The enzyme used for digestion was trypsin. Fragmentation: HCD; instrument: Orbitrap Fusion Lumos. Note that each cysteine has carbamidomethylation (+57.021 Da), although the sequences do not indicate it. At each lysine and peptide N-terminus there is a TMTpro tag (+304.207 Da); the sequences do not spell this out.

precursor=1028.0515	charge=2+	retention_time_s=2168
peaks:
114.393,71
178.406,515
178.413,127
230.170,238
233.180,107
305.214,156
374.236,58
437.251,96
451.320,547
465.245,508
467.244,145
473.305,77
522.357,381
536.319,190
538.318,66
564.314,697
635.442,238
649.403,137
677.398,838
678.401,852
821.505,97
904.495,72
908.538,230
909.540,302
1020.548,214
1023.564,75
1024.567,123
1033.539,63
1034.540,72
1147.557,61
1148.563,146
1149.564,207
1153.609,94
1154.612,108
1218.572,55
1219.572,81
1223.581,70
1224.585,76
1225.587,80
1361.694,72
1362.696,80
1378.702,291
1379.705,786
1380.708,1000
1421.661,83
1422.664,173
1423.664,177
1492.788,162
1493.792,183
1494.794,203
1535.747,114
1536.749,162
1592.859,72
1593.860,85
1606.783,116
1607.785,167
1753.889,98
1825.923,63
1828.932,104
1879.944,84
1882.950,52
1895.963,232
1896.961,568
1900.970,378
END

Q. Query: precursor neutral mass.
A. Neutral mass = 2 × (m/z − 1.00728) = 2054.088 Da.

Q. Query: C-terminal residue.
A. K = lysine.

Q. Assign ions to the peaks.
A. y1 +K at 451.32; y2 +A at 522.36; y3 +L at 635.44; y5 +GE at 821.51; y6 +S at 908.54; y7 +D at 1023.56; y10 +PEE at 1378.70; b1 +C at 465.25; b2 +V at 564.31; b3 +L at 677.40; b7 at 1147.56; a1 at 437.25; a2 at 536.32; a3 at 649.40; tag ion at 305.21

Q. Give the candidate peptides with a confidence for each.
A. CVLPEEDSGELAK
Confidence: very strong

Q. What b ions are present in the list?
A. b1, b2, b3 and b7.

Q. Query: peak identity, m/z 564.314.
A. m/z 564.314 is b2: the first 2 residues (CV), charge 1+.

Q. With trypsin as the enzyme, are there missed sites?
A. No missed sites.